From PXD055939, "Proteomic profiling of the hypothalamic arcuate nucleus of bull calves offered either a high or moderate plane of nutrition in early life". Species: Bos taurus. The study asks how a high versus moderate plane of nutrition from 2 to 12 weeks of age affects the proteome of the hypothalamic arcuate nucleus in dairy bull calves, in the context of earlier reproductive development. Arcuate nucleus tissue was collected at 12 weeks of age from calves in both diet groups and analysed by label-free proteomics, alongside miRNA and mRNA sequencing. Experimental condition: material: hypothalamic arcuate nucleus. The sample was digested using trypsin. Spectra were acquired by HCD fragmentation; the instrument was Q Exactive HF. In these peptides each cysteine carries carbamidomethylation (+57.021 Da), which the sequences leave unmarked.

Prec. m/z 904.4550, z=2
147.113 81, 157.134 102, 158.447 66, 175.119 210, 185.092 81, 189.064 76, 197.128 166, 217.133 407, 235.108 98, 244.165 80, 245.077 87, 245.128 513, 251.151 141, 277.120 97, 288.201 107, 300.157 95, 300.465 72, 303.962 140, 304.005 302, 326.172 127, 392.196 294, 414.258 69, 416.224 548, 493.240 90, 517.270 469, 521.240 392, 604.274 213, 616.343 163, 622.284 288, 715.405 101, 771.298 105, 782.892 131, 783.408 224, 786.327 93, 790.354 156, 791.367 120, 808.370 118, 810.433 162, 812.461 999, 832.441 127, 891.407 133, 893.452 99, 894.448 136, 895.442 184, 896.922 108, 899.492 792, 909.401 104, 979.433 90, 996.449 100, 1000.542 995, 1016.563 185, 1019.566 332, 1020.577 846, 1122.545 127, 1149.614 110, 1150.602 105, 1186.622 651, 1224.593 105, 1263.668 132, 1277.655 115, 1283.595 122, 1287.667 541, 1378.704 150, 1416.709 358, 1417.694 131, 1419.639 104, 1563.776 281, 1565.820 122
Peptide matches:
* PFFETWTSPVVTPGSR (confidence 99%)
Calculated mass: 1806.8941 Da
Precursor mass error: +0.8 ppm
Bonds covered: 12 of 15
Source protein: Immunoglobulin superfamily member 1 (IGSF1, A0AAA9SNC4)
Protein's organism: Bos taurus
Ions assigned: 175.119 = y1 | 185.092 = internal SP | 197.128 = internal PV | 217.133 = a2 | 245.128 = b2 | 277.120 = internal FE | 392.196 = b3 | 416.224 = y4 | 493.240 = a4 | 517.270 = y5 | 521.240 = b4 | 604.274 = b5-H2O | 616.343 = y6 | 622.284 = b5 | 715.405 = y7 | 790.354 = b6-H2O | 808.370 = b6 | 812.461 = y8 | 891.407 = b7-H2O | 895.442 = precursor-H2O²⁺ | 899.492 = y9 | 996.449 = b8 | 1000.542 = y10 | 1186.622 = y11 | 1287.667 = y12 | 1416.709 = y13 | 1563.776 = y14